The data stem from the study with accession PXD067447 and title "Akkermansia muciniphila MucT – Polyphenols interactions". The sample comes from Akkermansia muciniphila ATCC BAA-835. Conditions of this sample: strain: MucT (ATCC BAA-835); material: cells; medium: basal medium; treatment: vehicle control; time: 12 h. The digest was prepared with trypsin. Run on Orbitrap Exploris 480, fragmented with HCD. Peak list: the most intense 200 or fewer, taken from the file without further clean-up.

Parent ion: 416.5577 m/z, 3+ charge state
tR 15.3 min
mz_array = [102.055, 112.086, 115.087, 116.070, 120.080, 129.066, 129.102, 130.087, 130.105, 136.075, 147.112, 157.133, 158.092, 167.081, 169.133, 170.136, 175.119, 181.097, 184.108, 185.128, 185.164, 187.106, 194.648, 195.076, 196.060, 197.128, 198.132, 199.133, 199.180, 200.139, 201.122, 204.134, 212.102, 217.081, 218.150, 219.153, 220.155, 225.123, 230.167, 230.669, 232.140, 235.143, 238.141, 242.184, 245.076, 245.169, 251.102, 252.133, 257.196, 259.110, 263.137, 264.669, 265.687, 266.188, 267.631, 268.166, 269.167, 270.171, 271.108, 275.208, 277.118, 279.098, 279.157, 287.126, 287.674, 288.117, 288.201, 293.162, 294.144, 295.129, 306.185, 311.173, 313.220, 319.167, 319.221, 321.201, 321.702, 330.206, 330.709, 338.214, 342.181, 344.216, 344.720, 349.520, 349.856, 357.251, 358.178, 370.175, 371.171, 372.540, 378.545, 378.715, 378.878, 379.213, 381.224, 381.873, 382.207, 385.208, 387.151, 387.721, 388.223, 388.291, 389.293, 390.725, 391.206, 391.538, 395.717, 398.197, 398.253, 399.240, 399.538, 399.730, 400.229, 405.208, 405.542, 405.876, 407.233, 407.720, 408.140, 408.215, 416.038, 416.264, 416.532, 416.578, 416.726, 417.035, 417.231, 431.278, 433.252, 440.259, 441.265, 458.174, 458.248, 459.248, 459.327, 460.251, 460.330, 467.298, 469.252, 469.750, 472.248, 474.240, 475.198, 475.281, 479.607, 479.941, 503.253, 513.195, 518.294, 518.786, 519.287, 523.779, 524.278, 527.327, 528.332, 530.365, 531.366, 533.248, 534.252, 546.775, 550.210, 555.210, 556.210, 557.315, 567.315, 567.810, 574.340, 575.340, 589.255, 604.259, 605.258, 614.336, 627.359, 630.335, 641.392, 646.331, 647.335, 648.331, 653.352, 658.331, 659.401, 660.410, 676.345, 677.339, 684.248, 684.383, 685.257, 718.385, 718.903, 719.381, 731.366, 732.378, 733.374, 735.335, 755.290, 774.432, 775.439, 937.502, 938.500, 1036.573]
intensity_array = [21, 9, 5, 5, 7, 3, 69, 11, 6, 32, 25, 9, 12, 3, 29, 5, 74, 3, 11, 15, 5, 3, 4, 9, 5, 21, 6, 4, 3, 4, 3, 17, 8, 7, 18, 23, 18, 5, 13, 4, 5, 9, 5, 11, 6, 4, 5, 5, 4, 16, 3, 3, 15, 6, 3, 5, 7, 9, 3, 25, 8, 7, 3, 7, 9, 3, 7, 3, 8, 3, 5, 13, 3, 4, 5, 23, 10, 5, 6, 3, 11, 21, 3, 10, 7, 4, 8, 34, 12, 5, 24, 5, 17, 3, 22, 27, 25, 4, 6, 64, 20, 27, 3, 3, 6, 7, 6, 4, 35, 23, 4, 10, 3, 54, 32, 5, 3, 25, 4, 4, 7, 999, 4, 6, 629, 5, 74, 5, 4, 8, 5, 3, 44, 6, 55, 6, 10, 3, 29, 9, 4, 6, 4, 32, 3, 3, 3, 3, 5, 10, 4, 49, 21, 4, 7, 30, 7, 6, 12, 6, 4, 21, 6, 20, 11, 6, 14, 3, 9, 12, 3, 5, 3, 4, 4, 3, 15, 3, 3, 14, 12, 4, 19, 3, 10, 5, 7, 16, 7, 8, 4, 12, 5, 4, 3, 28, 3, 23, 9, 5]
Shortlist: {"NPVYDEAALKK": "high"}
PTMs: none
Monoisotopic mass: 1246.6558 Da
Intensity explained: 20%
Backbone bonds with an ion: 10 of 10
Source protein: Alpha-2-macroglobulin domain protein (Amuc_1565, B2ULJ9)
Protein's organism: Akkermansia muciniphila
Observed mass: 1246.651 Da
Residues the ladder does not order: none
Ion assignments: [(102.055, "imm(E)"), (129.102, "y1-H2O"), (130.087, "y1-NH3"), (130.105, "y1-H2O iso1"), (136.075, "imm(Y)"), (147.112, "y1"), (184.108, "a2"), (194.648, "y3²⁺"), (195.076, "b2-NH3"), (212.102, "b2"), (230.167, "y4²⁺"), (230.669, "y4²⁺ iso1"), (257.196, "y2-H2O"), (265.687, "y5²⁺"), (266.188, "y5²⁺ iso1"), (275.208, "y2"), (293.162, "b3-H2O"), (294.144, "b3-NH3"), (311.173, "b3"), (313.220, "ALK internal"), (321.201, "y6-H2O²⁺"), (321.702, "y6-H2O²⁺ iso1"), (330.206, "y6²⁺"), (378.545, "y10³⁺"), (378.715, "y7-H2O²⁺"), (378.878, "y10³⁺ iso1"), (379.213, "y10³⁺ iso2"), (385.208, "EAAL internal"), (387.151, "DEAA internal"), (387.721, "y7²⁺"), (388.223, "y7²⁺ iso1"), (388.291, "y3"), (389.293, "y3 iso1"), (408.140, "YDE internal"), (459.327, "y4"), (460.330, "y4 iso1"), (469.252, "y8²⁺"), (469.750, "y8²⁺ iso1"), (474.240, "b4"), (518.786, "y9²⁺"), (519.287, "y9²⁺ iso1"), (530.365, "y5"), (531.366, "y5 iso1"), (567.315, "y10²⁺"), (589.255, "b5"), (604.259, "PVYDE internal"), (605.258, "PVYDE internal iso1"), (641.392, "y6-H2O"), (659.401, "y6"), (660.410, "y6 iso1"), (774.432, "y7"), (775.439, "y7 iso1"), (937.502, "y8"), (938.500, "y8 iso1"), (1036.573, "y9")]